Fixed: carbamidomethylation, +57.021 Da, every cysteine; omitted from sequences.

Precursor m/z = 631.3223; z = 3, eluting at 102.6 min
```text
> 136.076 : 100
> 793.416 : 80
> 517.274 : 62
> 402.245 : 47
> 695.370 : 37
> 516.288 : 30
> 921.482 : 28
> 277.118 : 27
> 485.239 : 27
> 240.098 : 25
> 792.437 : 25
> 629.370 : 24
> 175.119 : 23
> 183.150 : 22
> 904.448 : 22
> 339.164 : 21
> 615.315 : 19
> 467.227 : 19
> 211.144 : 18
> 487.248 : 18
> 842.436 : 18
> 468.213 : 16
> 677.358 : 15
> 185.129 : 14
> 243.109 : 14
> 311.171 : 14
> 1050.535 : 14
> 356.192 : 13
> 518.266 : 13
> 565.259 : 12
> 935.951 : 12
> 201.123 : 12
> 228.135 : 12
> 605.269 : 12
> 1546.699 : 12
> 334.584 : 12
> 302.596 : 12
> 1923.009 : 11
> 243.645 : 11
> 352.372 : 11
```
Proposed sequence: QNLEPLFEQYIN[Deamidated]NLR
Certainty: 70%
Other candidates: QNLEPLFEQ[Deamidated]YINNLR (15%)
Identified fragments (first sequence): {"y1": 175.119, "y3": 402.245, "y4": 517.274, "y6": 793.416, "y7": 921.482, "y8": 1050.535, "b2": 243.109, "b3": 356.192, "b4": 485.239, "b6": 695.370, "b7": 842.436, "y7-NH3": 904.448, "b3-NH3": 339.164, "b4-H2O": 467.227, "b4-NH3": 468.213, "b5-NH3": 565.259, "b6-H2O": 677.358, "internal PL-CO": 183.150, "internal PL": 211.144, "internal NL": 228.135, "internal FE": 277.118, "internal LFEQ": 518.266, "internal PLFEQ": 615.315, "Imm-Y": 136.076}

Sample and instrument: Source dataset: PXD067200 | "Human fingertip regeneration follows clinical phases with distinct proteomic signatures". The material is from Homo sapiens. Sample details: material: wound fluid; clinical group: fingertip amputation wound; treatment: silicone finger cap. Enzyme: trypsin. Acquisition was done on Q Exactive HF.